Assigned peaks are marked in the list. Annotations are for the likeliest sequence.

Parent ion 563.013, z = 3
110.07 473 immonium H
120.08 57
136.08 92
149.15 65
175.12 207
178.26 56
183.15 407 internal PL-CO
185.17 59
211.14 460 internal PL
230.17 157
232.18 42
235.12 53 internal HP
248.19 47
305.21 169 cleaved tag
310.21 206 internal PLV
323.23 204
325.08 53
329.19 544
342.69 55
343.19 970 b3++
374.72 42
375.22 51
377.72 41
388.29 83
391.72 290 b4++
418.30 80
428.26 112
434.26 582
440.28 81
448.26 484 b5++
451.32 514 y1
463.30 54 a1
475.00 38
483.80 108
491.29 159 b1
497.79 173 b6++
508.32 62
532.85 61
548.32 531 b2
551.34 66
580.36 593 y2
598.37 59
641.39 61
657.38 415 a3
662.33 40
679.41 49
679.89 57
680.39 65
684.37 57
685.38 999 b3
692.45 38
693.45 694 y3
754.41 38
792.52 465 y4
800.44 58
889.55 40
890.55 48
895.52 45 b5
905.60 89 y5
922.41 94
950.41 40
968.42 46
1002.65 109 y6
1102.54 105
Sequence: (tmtpro)-WGHPLVIEK(tmtpro)
How sure: very strong
Chemical formula: C68[13C]14H129N15[15N]4O18
Bonds covered: 8 of 8
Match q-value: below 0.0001
Organism: Mus musculus
Precursor neutral mass: 1686.017 Da
Stretches of unproven order: none

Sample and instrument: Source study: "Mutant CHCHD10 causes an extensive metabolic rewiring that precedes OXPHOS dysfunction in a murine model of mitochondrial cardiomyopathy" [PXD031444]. Sample from Mus musculus. The study asks how mutant CHCHD10 drives metabolic rewiring and the mitochondrial integrated stress response in the heart before bioenergetic failure. Heart tissue from CHCHD10 knock-in mutant mice and wild-type controls was profiled by proteomics. Sample conditions: material: heart. The digesting enzyme was trypsin. The mass spectrometer used was Orbitrap Fusion Lumos, with HCD as the fragmentation method.